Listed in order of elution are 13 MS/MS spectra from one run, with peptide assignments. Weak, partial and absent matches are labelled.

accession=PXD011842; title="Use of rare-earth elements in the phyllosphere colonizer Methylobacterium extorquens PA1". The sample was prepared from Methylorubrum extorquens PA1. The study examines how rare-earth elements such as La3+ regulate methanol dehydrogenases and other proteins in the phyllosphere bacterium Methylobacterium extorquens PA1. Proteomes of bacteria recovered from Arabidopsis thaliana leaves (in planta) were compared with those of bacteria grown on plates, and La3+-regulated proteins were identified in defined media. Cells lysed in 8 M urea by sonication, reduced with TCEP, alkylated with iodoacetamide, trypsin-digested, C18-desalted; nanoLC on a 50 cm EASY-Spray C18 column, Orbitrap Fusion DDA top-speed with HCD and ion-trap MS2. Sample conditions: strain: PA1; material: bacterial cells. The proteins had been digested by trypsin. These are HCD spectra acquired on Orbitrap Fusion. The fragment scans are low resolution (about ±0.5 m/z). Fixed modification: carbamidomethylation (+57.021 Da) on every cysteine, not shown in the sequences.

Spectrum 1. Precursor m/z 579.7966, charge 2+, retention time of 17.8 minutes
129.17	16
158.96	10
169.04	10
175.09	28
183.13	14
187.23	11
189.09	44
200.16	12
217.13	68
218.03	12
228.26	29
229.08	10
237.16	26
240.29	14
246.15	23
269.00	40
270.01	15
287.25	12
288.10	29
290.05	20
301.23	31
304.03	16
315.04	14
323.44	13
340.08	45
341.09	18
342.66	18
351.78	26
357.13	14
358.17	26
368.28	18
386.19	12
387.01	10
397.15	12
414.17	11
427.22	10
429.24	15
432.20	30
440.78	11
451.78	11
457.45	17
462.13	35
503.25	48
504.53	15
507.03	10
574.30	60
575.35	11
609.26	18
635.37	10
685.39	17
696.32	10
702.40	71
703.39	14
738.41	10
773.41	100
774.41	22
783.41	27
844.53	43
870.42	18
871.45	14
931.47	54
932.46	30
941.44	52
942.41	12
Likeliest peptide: GAVSAAQAAQER
Reliability: confident
Could also be: n/a
Identified fragments:
129.17	16	b2
158.96	10	?
169.04	10	?
175.09	28	y1
183.13	14	?
187.23	11	?
189.09	44	?
200.16	12	a3
217.13	68	?
218.03	12	?
228.26	29	b3
229.08	10	?
237.16	26	?
240.29	14	?
246.15	23	?
269.00	40	?
270.01	15	?
287.25	12	?
288.10	29	?
290.05	20	?
301.23	31	?
304.03	16	y2
315.04	14	b4
323.44	13	?
340.08	45	?
341.09	18	?
342.66	18	?
351.78	26	y6++
357.13	14	?
358.17	26	a5
368.28	18	b5-H2O
386.19	12	b5
387.01	10	?
397.15	12	?
414.17	11	?
427.22	10	?
429.24	15	?
432.20	30	y3
440.78	11	?
451.78	11	?
457.45	17	?
462.13	35	?
503.25	48	y4
504.53	15	?
507.03	10	?
574.30	60	y5
575.35	11	y5 iso1
609.26	18	?
635.37	10	?
685.39	17	?
696.32	10	?
702.40	71	y6
703.39	14	y6 iso1
738.41	10	?
773.41	100	y7
774.41	22	y7 iso1
783.41	27	?
844.53	43	y8
870.42	18	?
871.45	14	?
931.47	54	y9
932.46	30	y9 iso1
941.44	52	?
942.41	12	?

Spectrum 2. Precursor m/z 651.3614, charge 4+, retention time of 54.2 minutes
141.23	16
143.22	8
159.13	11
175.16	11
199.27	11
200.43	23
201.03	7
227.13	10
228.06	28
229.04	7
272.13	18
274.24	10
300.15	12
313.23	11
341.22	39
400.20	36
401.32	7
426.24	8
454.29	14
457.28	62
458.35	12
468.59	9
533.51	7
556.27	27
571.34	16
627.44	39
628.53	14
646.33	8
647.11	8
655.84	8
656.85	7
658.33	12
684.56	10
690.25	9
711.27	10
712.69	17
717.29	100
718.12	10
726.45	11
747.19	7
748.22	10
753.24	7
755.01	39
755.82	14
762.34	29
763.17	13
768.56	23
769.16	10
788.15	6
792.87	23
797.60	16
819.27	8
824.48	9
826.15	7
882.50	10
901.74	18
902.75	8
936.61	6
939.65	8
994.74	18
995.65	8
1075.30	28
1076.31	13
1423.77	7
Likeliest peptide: GGIIIPDTAKEKPQEGEIVAVGPGAR
Reliability: confident
Could also be: n/a
Identified fragments:
141.23	16	?
143.22	8	?
159.13	11	?
175.16	11	y1
199.27	11	?
200.43	23	?
201.03	7	?
227.13	10	?
228.06	28	b3 or y2-H2O
229.04	7	?
272.13	18	?
274.24	10	?
300.15	12	?
313.23	11	a4
341.22	39	b4
400.20	36	y4
401.32	7	y4 iso1
426.24	8	a5
454.29	14	b5
457.28	62	y5
458.35	12	y5 iso1
468.59	9	?
533.51	7	?
556.27	27	y6
571.34	16	?
627.44	39	y7
628.53	14	y7 iso1
646.33	8	y19+++
647.11	8	precursor-H2O++++
655.84	8	?
656.85	7	?
658.33	12	?
684.56	10	?
690.25	9	y14++
711.27	10	?
712.69	17	?
717.29	100	y21+++
718.12	10	?
726.45	11	y8
747.19	7	?
748.22	10	?
753.24	7	?
755.01	39	?
755.82	14	?
762.34	29	?
763.17	13	?
768.56	23	?
769.16	10	?
788.15	6	?
792.87	23	?
797.60	16	?
819.27	8	y16++
824.48	9	?
826.15	7	?
882.50	10	b17++
901.74	18	?
902.75	8	?
936.61	6	?
939.65	8	?
994.74	18	?
995.65	8	?
1075.30	28	y21++
1076.31	13	?
1423.77	7	?

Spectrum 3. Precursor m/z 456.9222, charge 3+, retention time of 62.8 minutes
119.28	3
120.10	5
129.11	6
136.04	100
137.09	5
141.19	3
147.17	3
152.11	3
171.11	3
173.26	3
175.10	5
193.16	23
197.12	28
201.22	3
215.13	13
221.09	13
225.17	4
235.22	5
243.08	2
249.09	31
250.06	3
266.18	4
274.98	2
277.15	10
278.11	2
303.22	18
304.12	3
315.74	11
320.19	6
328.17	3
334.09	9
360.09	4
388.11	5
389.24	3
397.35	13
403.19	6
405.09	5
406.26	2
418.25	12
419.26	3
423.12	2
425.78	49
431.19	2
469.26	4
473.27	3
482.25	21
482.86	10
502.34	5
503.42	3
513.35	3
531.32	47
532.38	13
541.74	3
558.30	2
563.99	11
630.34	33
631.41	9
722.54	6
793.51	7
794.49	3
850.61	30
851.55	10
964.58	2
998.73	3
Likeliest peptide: ELYLGYVLDRK
Reliability: confident
Could also be: n/a
Identified fragments:
119.28	3	?
120.10	5	?
129.11	6	y1-H2O
136.04	100	imm(Y)
137.09	5	?
141.19	3	?
147.17	3	y1
152.11	3	y2++
171.11	3	?
173.26	3	?
175.10	5	?
193.16	23	?
197.12	28	?
201.22	3	?
215.13	13	a2
221.09	13	?
225.17	4	b2-H2O
235.22	5	?
243.08	2	b2
249.09	31	?
250.06	3	?
266.18	4	y4++
274.98	2	?
277.15	10	?
278.11	2	?
303.22	18	y2
304.12	3	?
315.74	11	y5++
320.19	6	?
328.17	3	?
334.09	9	?
360.09	4	?
388.11	5	?
389.24	3	?
397.35	13	y6++
403.19	6	?
405.09	5	?
406.26	2	?
418.25	12	y3
419.26	3	y3 iso1
423.12	2	?
425.78	49	y7++
431.19	2	?
469.26	4	?
473.27	3	?
482.25	21	y8++
482.86	10	?
502.34	5	?
503.42	3	?
513.35	3	y4-H2O
531.32	47	y4
532.38	13	y4 iso1
541.74	3	?
558.30	2	b5-H2O
563.99	11	y9++
630.34	33	y5
631.41	9	y5 iso1
722.54	6	?
793.51	7	y6
794.49	3	y6 iso1
850.61	30	y7
851.55	10	y7 iso1
964.58	2	?
998.73	3	?

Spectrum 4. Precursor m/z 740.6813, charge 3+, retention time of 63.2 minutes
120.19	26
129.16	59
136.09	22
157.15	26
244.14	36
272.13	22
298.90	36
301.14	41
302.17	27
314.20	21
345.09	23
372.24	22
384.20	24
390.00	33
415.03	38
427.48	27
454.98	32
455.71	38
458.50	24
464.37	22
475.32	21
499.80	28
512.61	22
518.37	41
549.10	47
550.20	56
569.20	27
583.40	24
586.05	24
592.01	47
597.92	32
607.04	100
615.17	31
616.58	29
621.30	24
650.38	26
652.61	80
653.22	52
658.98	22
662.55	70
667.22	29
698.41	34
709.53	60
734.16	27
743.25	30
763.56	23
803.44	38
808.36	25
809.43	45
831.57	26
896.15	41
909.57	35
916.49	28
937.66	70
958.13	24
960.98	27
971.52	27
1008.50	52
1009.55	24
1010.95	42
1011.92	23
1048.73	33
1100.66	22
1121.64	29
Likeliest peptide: SRPLECLDQLAEVCDEGTK
Reliability: confident
Could also be: n/a
Identified fragments:
120.19	26	?
129.16	59	y1-H2O
136.09	22	?
157.15	26	?
244.14	36	b2
272.13	22	?
298.90	36	?
301.14	41	?
302.17	27	?
314.20	21	?
345.09	23	?
372.24	22	b6++
384.20	24	?
390.00	33	?
415.03	38	?
427.48	27	?
454.98	32	?
455.71	38	?
458.50	24	?
464.37	22	?
475.32	21	?
499.80	28	?
512.61	22	?
518.37	41	?
549.10	47	y5
550.20	56	b9++
569.20	27	?
583.40	24	b5
586.05	24	?
592.01	47	?
597.92	32	?
607.04	100	b10++
615.17	31	?
616.58	29	y11-H2O++
621.30	24	?
650.38	26	?
652.61	80	?
653.22	52	?
658.98	22	?
662.55	70	?
667.22	29	?
698.41	34	?
709.53	60	y6
734.16	27	?
743.25	30	b6
763.56	23	?
803.44	38	?
808.36	25	y7
809.43	45	?
831.57	26	?
896.15	41	?
909.57	35	?
916.49	28	?
937.66	70	y8
958.13	24	?
960.98	27	?
971.52	27	b8
1008.50	52	y9
1009.55	24	y9 iso1
1010.95	42	?
1011.92	23	?
1048.73	33	?
1100.66	22	?
1121.64	29	y10

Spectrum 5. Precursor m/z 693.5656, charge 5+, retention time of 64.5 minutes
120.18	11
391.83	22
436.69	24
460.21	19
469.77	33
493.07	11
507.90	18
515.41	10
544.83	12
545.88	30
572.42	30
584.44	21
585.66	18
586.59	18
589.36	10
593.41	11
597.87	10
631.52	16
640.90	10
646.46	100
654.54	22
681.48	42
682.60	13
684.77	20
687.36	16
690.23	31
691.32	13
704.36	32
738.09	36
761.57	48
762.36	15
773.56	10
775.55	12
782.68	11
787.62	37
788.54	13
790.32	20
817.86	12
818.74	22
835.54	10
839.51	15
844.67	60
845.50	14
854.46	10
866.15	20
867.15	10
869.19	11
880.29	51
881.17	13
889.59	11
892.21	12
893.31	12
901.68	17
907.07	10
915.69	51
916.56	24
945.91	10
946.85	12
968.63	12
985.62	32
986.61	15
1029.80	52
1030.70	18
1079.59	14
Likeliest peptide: RAGLADFETERDLVGGAAIDVHGKPLADETLAR
Reliability: confident
Could also be: n/a
Identified fragments:
120.18	11	imm(F)
391.83	22	?
436.69	24	?
460.21	19	y4
469.77	33	?
493.07	11	?
507.90	18	?
515.41	10	?
544.83	12	?
545.88	30	b10++
572.42	30	y5-NH3
584.44	21	b6
585.66	18	?
586.59	18	?
589.36	10	y5
593.41	11	y17+++
597.87	10	?
631.52	16	?
640.90	10	?
646.46	100	?
654.54	22	y12++
681.48	42	b12++
682.60	13	?
684.77	20	?
687.36	16	?
690.23	31	precursor-H2O^5
691.32	13	?
704.36	32	y6
738.09	36	b13++
761.57	48	y14++
762.36	15	?
773.56	10	?
775.55	12	y7
782.68	11	?
787.62	37	b14++
788.54	13	?
790.32	20	?
817.86	12	?
818.74	22	?
835.54	10	b16-H2O++ or y24+++
839.51	15	?
844.67	60	b16++
845.50	14	?
854.46	10	?
866.15	20	?
867.15	10	?
869.19	11	y25+++
880.29	51	b17++
881.17	13	?
889.59	11	?
892.21	12	?
893.31	12	?
901.68	17	?
907.07	10	?
915.69	51	b18++
916.56	24	?
945.91	10	?
946.85	12	?
968.63	12	y9-NH3
985.62	32	y9
986.61	15	y9 iso1
1029.80	52	b20++
1030.70	18	?
1079.59	14	?

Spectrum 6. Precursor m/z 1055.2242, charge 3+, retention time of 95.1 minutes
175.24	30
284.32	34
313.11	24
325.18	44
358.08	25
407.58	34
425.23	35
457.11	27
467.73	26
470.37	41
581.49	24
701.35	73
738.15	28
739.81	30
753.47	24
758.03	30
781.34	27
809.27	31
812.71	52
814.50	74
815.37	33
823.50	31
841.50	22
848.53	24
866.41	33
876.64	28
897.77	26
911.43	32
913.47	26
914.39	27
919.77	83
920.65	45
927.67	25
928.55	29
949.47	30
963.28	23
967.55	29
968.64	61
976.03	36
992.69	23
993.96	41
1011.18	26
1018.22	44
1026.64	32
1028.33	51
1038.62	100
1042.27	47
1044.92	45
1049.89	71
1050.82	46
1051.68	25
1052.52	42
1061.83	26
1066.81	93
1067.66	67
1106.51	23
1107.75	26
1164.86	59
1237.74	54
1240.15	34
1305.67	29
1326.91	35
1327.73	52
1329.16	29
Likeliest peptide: VTRIPGLTEVPYPVQM(+15.99)EPNLVIEFYSR
Reliability: confident
Could also be: n/a
Identified fragments:
175.24	30	y1
284.32	34	b5++
313.11	24	b6++
325.18	44	?
358.08	25	?
407.58	34	?
425.23	35	y3
457.11	27	?
467.73	26	?
470.37	41	b4
581.49	24	?
701.35	73	y5
738.15	28	?
739.81	30	?
753.47	24	?
758.03	30	?
781.34	27	?
809.27	31	?
812.71	52	?
814.50	74	y6
815.37	33	y6 iso1
823.50	31	?
841.50	22	?
848.53	24	?
866.41	33	?
876.64	28	?
897.77	26	?
911.43	32	?
913.47	26	y7
914.39	27	?
919.77	83	y15++
920.65	45	?
927.67	25	?
928.55	29	?
949.47	30	?
963.28	23	?
967.55	29	b9
968.64	61	?
976.03	36	?
992.69	23	?
993.96	41	?
1011.18	26	?
1018.22	44	?
1026.64	32	y8
1028.33	51	?
1038.62	100	?
1042.27	47	?
1044.92	45	?
1049.89	71	?
1050.82	46	?
1051.68	25	?
1052.52	42	?
1061.83	26	?
1066.81	93	b10
1067.66	67	b10 iso1
1106.51	23	?
1107.75	26	?
1164.86	59	?
1237.74	54	y10
1240.15	34	?
1305.67	29	?
1326.91	35	b12
1327.73	52	?
1329.16	29	?

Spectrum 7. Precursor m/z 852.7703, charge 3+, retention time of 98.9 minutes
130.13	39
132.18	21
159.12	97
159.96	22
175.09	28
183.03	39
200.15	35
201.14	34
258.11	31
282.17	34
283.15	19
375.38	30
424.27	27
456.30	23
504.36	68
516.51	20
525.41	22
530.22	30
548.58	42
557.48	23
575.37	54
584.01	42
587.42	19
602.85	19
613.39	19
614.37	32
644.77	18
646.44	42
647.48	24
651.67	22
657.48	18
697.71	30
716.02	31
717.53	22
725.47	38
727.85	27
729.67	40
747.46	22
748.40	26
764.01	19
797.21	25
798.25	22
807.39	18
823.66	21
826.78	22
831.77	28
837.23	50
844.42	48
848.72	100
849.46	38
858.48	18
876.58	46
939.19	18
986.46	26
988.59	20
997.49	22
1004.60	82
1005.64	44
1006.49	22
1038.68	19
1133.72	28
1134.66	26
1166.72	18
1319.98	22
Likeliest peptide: VTVAADPTLGVAAAWEGAETAAETVR
Reliability: confident
Could also be: n/a
Identified fragments:
130.13	39	?
132.18	21	?
159.12	97	imm(W)
159.96	22	?
175.09	28	y1
183.03	39	?
200.15	35	?
201.14	34	?
258.11	31	?
282.17	34	?
283.15	19	?
375.38	30	y3
424.27	27	b5-H2O
456.30	23	?
504.36	68	y4
516.51	20	?
525.41	22	?
530.22	30	?
548.58	42	?
557.48	23	b6 or y5-H2O
575.37	54	y5
584.01	42	b13++
587.42	19	?
602.85	19	?
613.39	19	?
614.37	32	?
644.77	18	?
646.44	42	y6
647.48	24	?
651.67	22	?
657.48	18	?
697.71	30	?
716.02	31	?
717.53	22	?
725.47	38	?
727.85	27	?
729.67	40	?
747.46	22	y7
748.40	26	?
764.01	19	?
797.21	25	?
798.25	22	?
807.39	18	?
823.66	21	?
826.78	22	?
831.77	28	?
837.23	50	?
844.42	48	?
848.72	100	?
849.46	38	?
858.48	18	y8-H2O
876.58	46	y8
939.19	18	?
986.46	26	?
988.59	20	?
997.49	22	?
1004.60	82	y10
1005.64	44	y10 iso1
1006.49	22	?
1038.68	19	?
1133.72	28	?
1134.66	26	?
1166.72	18	b13
1319.98	22	?

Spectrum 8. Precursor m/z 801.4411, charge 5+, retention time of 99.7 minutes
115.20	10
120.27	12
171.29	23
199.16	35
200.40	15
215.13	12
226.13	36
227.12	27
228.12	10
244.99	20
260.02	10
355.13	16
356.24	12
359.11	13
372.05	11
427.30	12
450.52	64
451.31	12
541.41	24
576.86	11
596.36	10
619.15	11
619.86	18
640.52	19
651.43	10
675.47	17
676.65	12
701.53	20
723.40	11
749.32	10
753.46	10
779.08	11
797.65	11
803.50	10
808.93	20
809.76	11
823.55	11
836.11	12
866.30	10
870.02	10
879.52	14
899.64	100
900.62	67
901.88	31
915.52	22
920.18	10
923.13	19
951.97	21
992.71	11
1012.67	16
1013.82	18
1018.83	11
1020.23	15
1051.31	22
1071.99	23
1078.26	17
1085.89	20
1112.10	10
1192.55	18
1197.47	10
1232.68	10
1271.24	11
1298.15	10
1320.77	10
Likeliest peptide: IIQDQLQVFVNFEEPRKEEAAPLAPQLPFNPALLK
Reliability: tentative
Could also be: n/a
Identified fragments:
115.20	10	?
120.27	12	imm(F)
171.29	23	?
199.16	35	a2
200.40	15	?
215.13	12	?
226.13	36	?
227.12	27	?
228.12	10	?
244.99	20	?
260.02	10	?
355.13	16	b3
356.24	12	?
359.11	13	?
372.05	11	?
427.30	12	y4-NH3
450.52	64	y8++
451.31	12	?
541.41	24	y5
576.86	11	?
596.36	10	?
619.15	11	?
619.86	18	?
640.52	19	?
651.43	10	?
675.47	17	?
676.65	12	?
701.53	20	?
723.40	11	?
749.32	10	?
753.46	10	?
779.08	11	?
797.65	11	?
803.50	10	?
808.93	20	?
809.76	11	?
823.55	11	?
836.11	12	?
866.30	10	?
870.02	10	?
879.52	14	?
899.64	100	y8
900.62	67	y8 iso1
901.88	31	?
915.52	22	?
920.18	10	?
923.13	19	b24+++
951.97	21	?
992.71	11	?
1012.67	16	y9
1013.82	18	?
1018.83	11	?
1020.23	15	?
1051.31	22	?
1071.99	23	?
1078.26	17	?
1085.89	20	?
1112.10	10	?
1192.55	18	?
1197.47	10	?
1232.68	10	?
1271.24	11	?
1298.15	10	?
1320.77	10	?

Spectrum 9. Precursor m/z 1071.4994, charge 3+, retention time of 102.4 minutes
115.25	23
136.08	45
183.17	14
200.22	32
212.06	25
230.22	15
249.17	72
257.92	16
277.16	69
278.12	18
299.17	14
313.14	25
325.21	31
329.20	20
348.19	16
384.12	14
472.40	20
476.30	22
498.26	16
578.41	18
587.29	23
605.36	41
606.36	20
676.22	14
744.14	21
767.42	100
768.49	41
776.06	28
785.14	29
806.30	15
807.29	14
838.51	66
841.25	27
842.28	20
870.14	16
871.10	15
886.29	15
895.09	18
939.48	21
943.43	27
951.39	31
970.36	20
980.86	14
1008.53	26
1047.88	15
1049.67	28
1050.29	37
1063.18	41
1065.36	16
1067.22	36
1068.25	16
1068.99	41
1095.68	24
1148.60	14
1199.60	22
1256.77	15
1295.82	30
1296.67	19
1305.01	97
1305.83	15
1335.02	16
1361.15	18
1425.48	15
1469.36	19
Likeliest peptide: YLAQEPDFSGFETTLAFAESGLAPGDDAHR
Reliability: fairly confident
Could also be: n/a
Identified fragments:
115.25	23	?
136.08	45	imm(Y)
183.17	14	?
200.22	32	?
212.06	25	?
230.22	15	?
249.17	72	a2
257.92	16	?
277.16	69	b2
278.12	18	?
299.17	14	?
313.14	25	?
325.21	31	?
329.20	20	?
348.19	16	b3
384.12	14	?
472.40	20	?
476.30	22	b4
498.26	16	y4
578.41	18	?
587.29	23	b5-H2O
605.36	41	b5
606.36	20	b5 iso1
676.22	14	?
744.14	21	?
767.42	100	y7
768.49	41	y7 iso1
776.06	28	?
785.14	29	?
806.30	15	?
807.29	14	?
838.51	66	y8
841.25	27	?
842.28	20	?
870.14	16	?
871.10	15	?
886.29	15	b16++
895.09	18	?
939.48	21	?
943.43	27	?
951.39	31	y9
970.36	20	?
980.86	14	?
1008.53	26	y10
1047.88	15	?
1049.67	28	?
1050.29	37	?
1063.18	41	?
1065.36	16	?
1067.22	36	?
1068.25	16	?
1068.99	41	?
1095.68	24	y11
1148.60	14	?
1199.60	22	?
1256.77	15	?
1295.82	30	y13 or y25-H2O++
1296.67	19	?
1305.01	97	y25++
1305.83	15	?
1335.02	16	?
1361.15	18	?
1425.48	15	?
1469.36	19	?

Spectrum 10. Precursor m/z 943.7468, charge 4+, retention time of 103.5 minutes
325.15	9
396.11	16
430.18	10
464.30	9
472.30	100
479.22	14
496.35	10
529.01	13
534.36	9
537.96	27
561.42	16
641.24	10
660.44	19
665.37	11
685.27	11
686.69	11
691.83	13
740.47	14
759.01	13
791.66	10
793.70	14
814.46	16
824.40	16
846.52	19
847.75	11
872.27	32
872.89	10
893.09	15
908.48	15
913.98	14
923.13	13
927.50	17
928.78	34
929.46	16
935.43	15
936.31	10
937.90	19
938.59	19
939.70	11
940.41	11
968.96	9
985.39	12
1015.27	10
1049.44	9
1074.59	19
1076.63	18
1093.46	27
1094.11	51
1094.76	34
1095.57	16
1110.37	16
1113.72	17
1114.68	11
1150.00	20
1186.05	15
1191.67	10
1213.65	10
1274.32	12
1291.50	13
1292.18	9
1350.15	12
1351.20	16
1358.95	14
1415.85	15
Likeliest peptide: ARISADSIIEGLTFDDVLLRPAASSVMPGEVDIASR
Reliability: fairly confident
Could also be: n/a
Identified fragments:
325.15	9	?
396.11	16	?
430.18	10	?
464.30	9	b9++
472.30	100	y9++
479.22	14	?
496.35	10	?
529.01	13	b10++
534.36	9	?
537.96	27	y10++
561.42	16	y5
641.24	10	?
660.44	19	y6
665.37	11	?
685.27	11	?
686.69	11	?
691.83	13	?
740.47	14	?
759.01	13	?
791.66	10	?
793.70	14	?
814.46	16	b8
824.40	16	?
846.52	19	y8
847.75	11	?
872.27	32	y17++
872.89	10	?
893.09	15	?
908.48	15	?
913.98	14	?
923.13	13	?
927.50	17	b9
928.78	34	y18++
929.46	16	?
935.43	15	?
936.31	10	?
937.90	19	?
938.59	19	?
939.70	11	?
940.41	11	?
968.96	9	?
985.39	12	y19++
1015.27	10	?
1049.44	9	?
1074.59	19	y10
1076.63	18	?
1093.46	27	?
1094.11	51	?
1094.76	34	?
1095.57	16	?
1110.37	16	?
1113.72	17	b11
1114.68	11	b11 iso1
1150.00	20	y22++
1186.05	15	?
1191.67	10	?
1213.65	10	?
1274.32	12	?
1291.50	13	?
1292.18	9	?
1350.15	12	?
1351.20	16	?
1358.95	14	y26++
1415.85	15	?

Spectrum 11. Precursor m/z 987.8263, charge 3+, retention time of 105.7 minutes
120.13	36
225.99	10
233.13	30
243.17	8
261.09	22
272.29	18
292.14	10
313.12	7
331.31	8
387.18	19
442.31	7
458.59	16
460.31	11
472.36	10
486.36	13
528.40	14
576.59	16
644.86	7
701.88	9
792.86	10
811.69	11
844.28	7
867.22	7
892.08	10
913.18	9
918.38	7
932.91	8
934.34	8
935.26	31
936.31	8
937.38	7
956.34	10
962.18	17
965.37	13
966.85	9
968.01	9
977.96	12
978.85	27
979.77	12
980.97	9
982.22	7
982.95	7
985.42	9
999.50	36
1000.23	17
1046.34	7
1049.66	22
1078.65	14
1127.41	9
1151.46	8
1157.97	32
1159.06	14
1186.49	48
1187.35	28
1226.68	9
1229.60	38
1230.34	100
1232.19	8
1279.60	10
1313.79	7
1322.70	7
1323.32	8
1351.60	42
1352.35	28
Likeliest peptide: FLGSVSGGCVEGEVITEALDVIEDGRPR
Reliability: fairly confident
Could also be: n/a
Identified fragments:
120.13	36	imm(F)
225.99	10	?
233.13	30	a2
243.17	8	b2-H2O or y4++
261.09	22	b2
272.29	18	y2
292.14	10	?
313.12	7	?
331.31	8	?
387.18	19	b4-H2O
442.31	7	?
458.59	16	?
460.31	11	?
472.36	10	?
486.36	13	b5-H2O
528.40	14	?
576.59	16	?
644.86	7	?
701.88	9	?
792.86	10	y14++
811.69	11	?
844.28	7	?
867.22	7	?
892.08	10	?
913.18	9	?
918.38	7	?
932.91	8	?
934.34	8	?
935.26	31	y17++
936.31	8	?
937.38	7	?
956.34	10	?
962.18	17	?
965.37	13	?
966.85	9	?
968.01	9	?
977.96	12	?
978.85	27	?
979.77	12	?
980.97	9	?
982.22	7	?
982.95	7	?
985.42	9	?
999.50	36	y18++
1000.23	17	?
1046.34	7	?
1049.66	22	?
1078.65	14	?
1127.41	9	?
1151.46	8	?
1157.97	32	y21++
1159.06	14	?
1186.49	48	y22++
1187.35	28	?
1226.68	9	?
1229.60	38	y23++
1230.34	100	?
1232.19	8	?
1279.60	10	b13
1313.79	7	y25-H2O++
1322.70	7	y25++
1323.32	8	?
1351.60	42	y26++
1352.35	28	?

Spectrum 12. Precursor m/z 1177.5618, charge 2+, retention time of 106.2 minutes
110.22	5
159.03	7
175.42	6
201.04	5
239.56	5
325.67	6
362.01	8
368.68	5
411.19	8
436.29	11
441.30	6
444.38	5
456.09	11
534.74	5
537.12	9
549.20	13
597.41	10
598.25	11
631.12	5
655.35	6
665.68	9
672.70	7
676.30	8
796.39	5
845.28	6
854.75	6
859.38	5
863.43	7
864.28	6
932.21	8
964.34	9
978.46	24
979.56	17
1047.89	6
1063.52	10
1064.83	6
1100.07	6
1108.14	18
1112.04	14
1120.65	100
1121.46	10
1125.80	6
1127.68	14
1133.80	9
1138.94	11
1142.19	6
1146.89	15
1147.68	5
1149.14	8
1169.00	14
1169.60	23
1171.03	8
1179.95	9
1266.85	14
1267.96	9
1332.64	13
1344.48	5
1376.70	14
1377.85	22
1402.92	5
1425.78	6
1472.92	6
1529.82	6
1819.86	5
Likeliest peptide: DIGRYEEDMAYLYSLVNFR
Reliability: fairly confident
Could also be: n/a
Identified fragments:
110.22	5	?
159.03	7	?
175.42	6	?
201.04	5	a2
239.56	5	?
325.67	6	?
362.01	8	?
368.68	5	?
411.19	8	?
436.29	11	y3
441.30	6	?
444.38	5	?
456.09	11	?
534.74	5	?
537.12	9	?
549.20	13	?
597.41	10	?
598.25	11	?
631.12	5	?
655.35	6	?
665.68	9	?
672.70	7	?
676.30	8	?
796.39	5	?
845.28	6	b7-H2O
854.75	6	?
859.38	5	?
863.43	7	b7
864.28	6	?
932.21	8	?
964.34	9	?
978.46	24	b8
979.56	17	b8 iso1
1047.89	6	?
1063.52	10	y17++
1064.83	6	?
1100.07	6	?
1108.14	18	?
1112.04	14	?
1120.65	100	?
1121.46	10	?
1125.80	6	?
1127.68	14	?
1133.80	9	?
1138.94	11	?
1142.19	6	?
1146.89	15	?
1147.68	5	?
1149.14	8	?
1169.00	14	?
1169.60	23	?
1171.03	8	?
1179.95	9	?
1266.85	14	?
1267.96	9	?
1332.64	13	?
1344.48	5	?
1376.70	14	y11
1377.85	22	?
1402.92	5	?
1425.78	6	?
1472.92	6	?
1529.82	6	?
1819.86	5	b15

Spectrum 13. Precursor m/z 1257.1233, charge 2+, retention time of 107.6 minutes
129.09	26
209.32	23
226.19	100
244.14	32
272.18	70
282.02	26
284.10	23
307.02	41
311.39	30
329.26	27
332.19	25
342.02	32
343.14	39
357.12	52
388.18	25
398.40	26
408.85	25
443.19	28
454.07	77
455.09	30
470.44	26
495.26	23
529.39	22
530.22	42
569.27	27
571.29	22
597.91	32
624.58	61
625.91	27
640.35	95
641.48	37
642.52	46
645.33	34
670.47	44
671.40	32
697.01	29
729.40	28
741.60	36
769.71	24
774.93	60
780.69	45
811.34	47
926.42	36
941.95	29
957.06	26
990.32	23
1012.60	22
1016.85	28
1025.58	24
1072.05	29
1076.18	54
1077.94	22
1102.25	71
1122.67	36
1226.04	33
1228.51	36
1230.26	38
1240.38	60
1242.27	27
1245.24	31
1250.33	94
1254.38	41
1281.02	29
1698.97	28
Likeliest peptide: ATAVWLVENTSLAFEQIADFCK
Reliability: confident
Could also be: n/a
Identified fragments:
129.09	26	y1-H2O
209.32	23	?
226.19	100	b3-H2O
244.14	32	b3
272.18	70	?
282.02	26	?
284.10	23	?
307.02	41	y2
311.39	30	?
329.26	27	?
332.19	25	?
342.02	32	?
343.14	39	b4
357.12	52	?
388.18	25	?
398.40	26	?
408.85	25	?
443.19	28	?
454.07	77	y3
455.09	30	y3 iso1
470.44	26	?
495.26	23	?
529.39	22	b5
530.22	42	?
569.27	27	y4
571.29	22	?
597.91	32	?
624.58	61	?
625.91	27	?
640.35	95	y5
641.48	37	y5 iso1
642.52	46	b6
645.33	34	?
670.47	44	?
671.40	32	?
697.01	29	?
729.40	28	?
741.60	36	b7
769.71	24	?
774.93	60	?
780.69	45	?
811.34	47	?
926.42	36	?
941.95	29	?
957.06	26	?
990.32	23	?
1012.60	22	?
1016.85	28	?
1025.58	24	?
1072.05	29	?
1076.18	54	?
1077.94	22	?
1102.25	71	?
1122.67	36	?
1226.04	33	?
1228.51	36	y10
1230.26	38	?
1240.38	60	?
1242.27	27	?
1245.24	31	?
1250.33	94	?
1254.38	41	?
1281.02	29	?
1698.97	28	?